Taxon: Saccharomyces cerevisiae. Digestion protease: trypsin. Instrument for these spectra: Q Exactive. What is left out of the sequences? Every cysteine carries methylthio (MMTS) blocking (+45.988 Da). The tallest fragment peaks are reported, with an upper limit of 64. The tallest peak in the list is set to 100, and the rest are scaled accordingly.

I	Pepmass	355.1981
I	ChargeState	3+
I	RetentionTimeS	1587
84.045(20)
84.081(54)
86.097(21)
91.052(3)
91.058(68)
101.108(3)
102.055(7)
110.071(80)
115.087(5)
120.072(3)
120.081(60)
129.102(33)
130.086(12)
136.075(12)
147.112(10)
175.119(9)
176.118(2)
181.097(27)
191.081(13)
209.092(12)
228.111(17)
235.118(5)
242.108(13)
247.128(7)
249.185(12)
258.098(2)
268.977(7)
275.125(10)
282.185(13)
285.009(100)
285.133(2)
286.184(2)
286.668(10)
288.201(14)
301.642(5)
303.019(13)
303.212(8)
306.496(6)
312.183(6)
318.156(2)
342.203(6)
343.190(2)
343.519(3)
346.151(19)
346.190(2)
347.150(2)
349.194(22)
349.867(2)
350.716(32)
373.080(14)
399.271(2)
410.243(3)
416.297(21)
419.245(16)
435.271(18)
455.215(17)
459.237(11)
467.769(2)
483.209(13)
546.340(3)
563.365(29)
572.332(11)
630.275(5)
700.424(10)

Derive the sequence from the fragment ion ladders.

The precursor's neutral mass is 1062.572 Da, given m/z 355.1981 and charge 3+.

y ladder, read from the C-terminal end, beginning with water plus a proton (19.018):
y1 147.112: +128.094 = K
y2 303.212: +156.100 = R
y3 416.297: +113.085 = L/I
y4 563.365: +147.068 = F
y5 700.424: +137.059 = H
Beyond the last y ion, up to the whole peptide (MH+): 363.16 = residues not identified by this step

Putting the steps together: <gap 363.16>HFLRK. This is not a full sequence. L = Leu or Ile.

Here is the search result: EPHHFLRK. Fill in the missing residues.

EPH accounts for the 363.16 gap (calc. 363.154).
Peptide mass: 1062.572 Da (calculated).

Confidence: 0.99
Ion assignments:
| m/z | ion |
|---|---|
| 110.071 | immonium H |
| 120.081 | immonium F |
| 84.081 | immonium K-NH3 |
| 129.102 | y1-H2O |
| 350.716 | y5(2+) |
| 563.365 | y4 |
| 349.194 | precursor-H2O(3+) |
| 416.297 | y3 |
| 86.097 | immonium L/I |
| 84.045 | immonium E-H2O |
| 346.151 | b3-H2O |
| 419.245 | y6(2+) |
| 483.209 | b4-H2O |
| 282.185 | y4(2+) |
| 242.108 | b4-H2O(2+) |
| 209.092 | b2-H2O |
| 130.086 | y1-NH3 |
| 459.237 | b7(2+) |
| 700.424 | y5 |
| 275.125 | internal HH |
| 147.112 | y1 |
| 303.212 | y2 |
| 102.055 | a1 |
| 247.128 | internal HH-CO |
| 312.183 | y7(3+) |
| 342.203 | y5-NH3(2+) |
| 235.118 | internal PH |
| 630.275 | b5-H2O |
| 546.340 | y4-NH3 |
| 101.108 | immonium K |
| 467.769 | y7(2+) |
| 286.184 | y2-NH3 |
| 399.271 | y3-NH3 |
| 285.133 | internal HF |